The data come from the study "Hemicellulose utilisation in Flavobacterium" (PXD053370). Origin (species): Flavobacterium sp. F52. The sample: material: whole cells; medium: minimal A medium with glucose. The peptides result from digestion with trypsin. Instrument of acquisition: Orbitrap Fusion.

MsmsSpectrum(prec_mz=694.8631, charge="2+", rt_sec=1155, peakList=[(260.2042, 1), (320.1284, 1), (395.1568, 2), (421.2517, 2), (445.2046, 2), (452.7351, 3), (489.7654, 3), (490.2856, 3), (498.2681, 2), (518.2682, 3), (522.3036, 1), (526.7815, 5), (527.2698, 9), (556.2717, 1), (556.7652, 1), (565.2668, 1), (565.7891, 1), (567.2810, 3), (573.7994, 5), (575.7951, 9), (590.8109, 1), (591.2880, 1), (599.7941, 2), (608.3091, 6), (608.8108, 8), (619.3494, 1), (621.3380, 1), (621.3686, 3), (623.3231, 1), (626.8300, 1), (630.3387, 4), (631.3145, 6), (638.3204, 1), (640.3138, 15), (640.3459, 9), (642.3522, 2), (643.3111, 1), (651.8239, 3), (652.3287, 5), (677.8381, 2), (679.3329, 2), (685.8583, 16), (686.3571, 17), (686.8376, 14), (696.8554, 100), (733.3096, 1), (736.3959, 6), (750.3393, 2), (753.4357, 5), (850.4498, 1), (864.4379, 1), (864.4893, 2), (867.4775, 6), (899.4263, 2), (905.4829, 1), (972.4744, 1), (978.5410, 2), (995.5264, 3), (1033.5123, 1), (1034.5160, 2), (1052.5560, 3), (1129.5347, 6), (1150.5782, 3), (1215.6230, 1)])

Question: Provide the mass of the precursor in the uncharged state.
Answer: It comes to 1387.712 Da, via (m/z − 1.00728) × 2.

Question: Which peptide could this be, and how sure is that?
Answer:
* ELIEERETEIK (98%)

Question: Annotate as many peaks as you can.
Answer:
mz,ion
452.74,y7 2+
490.29,y4
556.27,b9-H2O 2+
556.77,b9-NH3 2+
565.27,b9 2+
573.80,y9 2+
621.34,y10-H2O 2+
630.34,y10 2+
685.86,p-H2O 2+
686.36,p-NH3 2+
899.43,b7
1033.51,y8
1129.53,b9
Another precursor seems to contribute: SSYGQNLLQHSR [z=2] - y5 640.35, b7 750.34, y6 753.44, y7 867.48, y8 995.53, y9 1052.56